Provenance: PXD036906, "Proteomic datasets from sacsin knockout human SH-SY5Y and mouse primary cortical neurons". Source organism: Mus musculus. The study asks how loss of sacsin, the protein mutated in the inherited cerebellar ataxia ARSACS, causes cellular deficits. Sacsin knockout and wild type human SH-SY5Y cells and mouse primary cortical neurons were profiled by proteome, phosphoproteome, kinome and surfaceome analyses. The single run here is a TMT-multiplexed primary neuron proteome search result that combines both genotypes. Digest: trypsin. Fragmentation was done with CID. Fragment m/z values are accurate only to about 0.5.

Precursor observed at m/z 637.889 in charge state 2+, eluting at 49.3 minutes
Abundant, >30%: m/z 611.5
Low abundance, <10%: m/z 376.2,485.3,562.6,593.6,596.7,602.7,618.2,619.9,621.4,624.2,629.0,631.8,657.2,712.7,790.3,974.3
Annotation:
- 618.2: y3
- 657.2: b5
Call: [TMT6plex]-AALGDLEK[TMT6plex]
ID confidence: 0.90
Mods: a TMT 6/10/11-plex tag on the N-terminus and a TMT 6/10/11-plex tag on K8 | Calculated mass: 1273.7647 Da | Matched intensity: 7% | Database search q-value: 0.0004 | Source protein: FK506-binding protein-like (Fkbpl, O35450) | Protein's organism: Mus musculus | Observed mass: 1273.763 Da